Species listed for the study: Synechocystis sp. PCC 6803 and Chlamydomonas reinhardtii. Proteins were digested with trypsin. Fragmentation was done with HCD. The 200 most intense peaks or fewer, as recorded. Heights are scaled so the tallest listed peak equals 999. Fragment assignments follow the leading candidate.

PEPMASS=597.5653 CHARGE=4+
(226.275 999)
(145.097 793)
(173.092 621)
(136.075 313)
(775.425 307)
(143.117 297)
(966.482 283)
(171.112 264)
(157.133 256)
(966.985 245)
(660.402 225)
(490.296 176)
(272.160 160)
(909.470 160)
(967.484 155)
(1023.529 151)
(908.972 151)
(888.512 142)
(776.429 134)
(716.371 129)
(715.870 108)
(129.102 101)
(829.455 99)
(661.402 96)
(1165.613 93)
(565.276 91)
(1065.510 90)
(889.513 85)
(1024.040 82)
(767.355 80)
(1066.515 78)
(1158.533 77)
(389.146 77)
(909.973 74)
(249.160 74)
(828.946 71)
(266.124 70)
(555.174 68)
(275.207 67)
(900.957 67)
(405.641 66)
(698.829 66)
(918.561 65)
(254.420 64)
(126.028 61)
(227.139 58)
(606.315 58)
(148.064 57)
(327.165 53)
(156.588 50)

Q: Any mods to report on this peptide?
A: Yes, it carries carbamidomethylation on C7 and deamidation on N15.

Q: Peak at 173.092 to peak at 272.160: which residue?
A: The residue mass of valine (V) is 99.068, which matches the gap of 99.068.

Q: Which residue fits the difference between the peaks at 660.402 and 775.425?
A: The gap comes to 115.023. The residue that fits is asparagine (N) with deamidation, residue mass 115.027.

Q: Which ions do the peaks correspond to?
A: y2 +KK 275.207, y4 +TN 490.296, y6 +GL 660.402, y7 +N[+0.9840] 775.425, y8 +L 888.512, y10 +NY 1165.613, y12(2+) +HQ 715.870, y14(2+) +IL 828.946, y15(2+) +C[+57.0215] 908.972, y15(3+) 606.315, y16(2+) +D 966.482, b2 +TA 173.092, b3 +V 272.160, y1-H2O 129.102, a2 145.097, int(AV-CO) 143.117, int(AV) 171.112, int(HQ) 266.124, int(LDC[+57.0215]) 389.146, immonium Y 136.075, y6 isotope 661.402, y12(2+) isotope 716.371, y7 isotope 776.429, y14(2+) isotope 829.455, y8 isotope 889.513, y15(2+) isotope 909.470, y15(2+) 2nd isotope 909.973, y16(2+) isotope 966.985, y16(2+) 2nd isotope 967.484

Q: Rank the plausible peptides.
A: TAVALDC[+57.0215]ILHQNYLN[+0.9840]GLTNKK
Confidence: almost certain

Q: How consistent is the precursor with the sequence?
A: Error +0.3 ppm vs. calculated m/z 597.5651.

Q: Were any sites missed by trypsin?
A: 1: after K20.